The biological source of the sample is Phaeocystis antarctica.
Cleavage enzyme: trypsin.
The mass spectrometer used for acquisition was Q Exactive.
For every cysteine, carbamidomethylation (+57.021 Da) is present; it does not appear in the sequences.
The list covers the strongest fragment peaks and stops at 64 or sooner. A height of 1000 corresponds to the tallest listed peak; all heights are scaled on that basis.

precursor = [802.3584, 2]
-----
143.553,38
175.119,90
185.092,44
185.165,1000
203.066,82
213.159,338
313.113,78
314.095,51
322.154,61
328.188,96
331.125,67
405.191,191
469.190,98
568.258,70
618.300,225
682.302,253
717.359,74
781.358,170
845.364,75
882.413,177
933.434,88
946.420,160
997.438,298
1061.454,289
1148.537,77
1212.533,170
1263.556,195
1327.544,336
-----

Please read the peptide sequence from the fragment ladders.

Precursor (2+) at m/z 802.3584: neutral mass 1602.702 Da.

Reading the y ions from the C-terminus, with water plus a proton (19.018) as the start:
y1 175.119: +156.101 = R
y2 322.154: +147.035 = M(+15.99)
y3 469.190: +147.036 = M(+15.99)
y4 568.258: +99.068 = V
y5 682.302: +114.044 = N
y6 845.364: +163.062 = Y
y7 946.420: +101.056 = T
Delta (MH+ - last y): 657.29 = a gap of unknown composition

Beginning at a proton (1.007), read the b ions from the N-terminus:
b2 213.159: +212.152 = possibly L/I + V (order not shown)
b3 328.188: +115.029 = D

Across the two ladders, b 328.188 to the complement of y 946.420: 330.11 = a gap of unknown composition

Sequence with mass gaps: [212.152 Da]D[330.11 Da]TYNVM(+15.99)M(+15.99)R.

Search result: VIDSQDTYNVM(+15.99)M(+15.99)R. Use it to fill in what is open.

212.152 Da is VI, whose residues add up to 212.152.
330.11 Da is SQD, whose residues add up to 330.118.
Peptide mass: 1602.702 Da (calculated).

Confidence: very strong
Assignments: 175.119 is y(1)+, 185.165 is a(2)+, 203.066 is internal DS, 213.159 is b(2)+, 313.113 is internal DSQ-H2O, 322.154 is y(2)+, 328.188 is b(3)+, 331.125 is internal DSQ, 405.191 is y(3)-CH4SO+, 469.190 is y(3)+, 568.258 is y(4)+, 618.300 is y(5)-CH4SO+, 682.302 is y(5)+, 845.364 is y(6)+, 882.413 is y(7)-CH4SO+, 946.420 is y(7)+, 997.438 is y(8)-CH4SO+, 1212.533 is y(10)-CH4SO+